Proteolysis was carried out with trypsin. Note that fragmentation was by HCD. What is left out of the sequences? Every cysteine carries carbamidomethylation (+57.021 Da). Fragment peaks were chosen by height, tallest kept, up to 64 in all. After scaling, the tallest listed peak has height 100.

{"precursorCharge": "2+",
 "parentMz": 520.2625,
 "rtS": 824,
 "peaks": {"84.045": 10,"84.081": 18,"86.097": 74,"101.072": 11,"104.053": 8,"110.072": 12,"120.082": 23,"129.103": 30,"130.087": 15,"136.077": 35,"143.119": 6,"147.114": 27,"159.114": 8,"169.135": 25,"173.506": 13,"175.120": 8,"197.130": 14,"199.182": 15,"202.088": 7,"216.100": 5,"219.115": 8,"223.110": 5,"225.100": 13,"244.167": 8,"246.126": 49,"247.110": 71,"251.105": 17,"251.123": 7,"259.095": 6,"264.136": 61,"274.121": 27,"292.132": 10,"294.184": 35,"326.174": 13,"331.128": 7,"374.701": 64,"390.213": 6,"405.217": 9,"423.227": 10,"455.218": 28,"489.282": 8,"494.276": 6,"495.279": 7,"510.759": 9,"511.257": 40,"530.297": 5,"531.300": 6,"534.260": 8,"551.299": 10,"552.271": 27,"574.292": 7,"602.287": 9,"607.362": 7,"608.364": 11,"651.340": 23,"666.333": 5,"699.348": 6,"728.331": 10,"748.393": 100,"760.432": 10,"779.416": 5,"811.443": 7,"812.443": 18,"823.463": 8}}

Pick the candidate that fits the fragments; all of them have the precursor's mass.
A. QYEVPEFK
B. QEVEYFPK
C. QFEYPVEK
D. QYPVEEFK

D

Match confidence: 99%
Peak identities: 84.045 immonium E-H2O, 84.081 immonium K-NH3, 101.072 a1, 120.082 immonium F, 129.103 y1-H2O, 130.087 y1-NH3, 136.077 immonium Y, 147.114 y1, 169.135 PV-CO internal, 197.130 PV internal, 259.095 EE internal, 264.136 a2, 274.121 b2-H2O, 292.132 b2, 294.184 y2, 326.174 y5²⁺, 374.701 y6²⁺, 405.217 y3-H2O, 423.227 y3, 455.218 PVEE internal, 511.257 prec-H2O²⁺, 534.260 y4-H2O, 552.271 y4, 602.287 PVEEF internal, 651.340 y5, 728.331 b6-H2O, 748.393 y6